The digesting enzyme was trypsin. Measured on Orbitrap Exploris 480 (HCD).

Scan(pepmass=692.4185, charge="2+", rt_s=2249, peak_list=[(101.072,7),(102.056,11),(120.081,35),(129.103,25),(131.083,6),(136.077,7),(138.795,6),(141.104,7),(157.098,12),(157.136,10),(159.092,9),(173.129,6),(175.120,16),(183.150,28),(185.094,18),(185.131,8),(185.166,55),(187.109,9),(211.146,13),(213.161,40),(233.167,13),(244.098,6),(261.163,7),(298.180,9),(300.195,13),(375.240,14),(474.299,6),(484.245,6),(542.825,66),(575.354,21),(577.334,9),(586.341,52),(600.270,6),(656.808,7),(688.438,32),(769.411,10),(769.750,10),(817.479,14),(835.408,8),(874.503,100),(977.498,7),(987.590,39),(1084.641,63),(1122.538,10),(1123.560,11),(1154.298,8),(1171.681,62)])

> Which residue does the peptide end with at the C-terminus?
R = arginine.

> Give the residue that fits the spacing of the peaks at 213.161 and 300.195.
Peak-to-peak difference 87.034; matches serine (S), residue mass 87.032.

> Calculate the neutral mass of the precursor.
First m/z − 1.00728, then × 2: 1382.822 Da.

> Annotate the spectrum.
immonium E (102.056); internal-SP-CO (157.098); y1 (175.120); internal-PL-CO (183.150); internal-SP (185.094); a2 (185.166); internal-VS (187.109); internal-PL (211.146); b2 (213.161); internal-SPL (298.180); b3 (300.195); y3 (375.240); y10(2+) (542.825); y5 (575.354); y11-H2O(2+) (577.334); y11(2+) (586.341); y6 (688.438); y7 (817.479); y8 (874.503); y9 (987.590); y10 (1084.641); y11 (1171.681)

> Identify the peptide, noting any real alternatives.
{"LVSPLGELTVTVR": "very strong"}

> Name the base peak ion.
m/z 874.503 is y8: the last 8 residues (GELTVTVR), charge 1+.

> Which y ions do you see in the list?
y1, y3, y5, y6, y7, y8, y9, y10 and y11.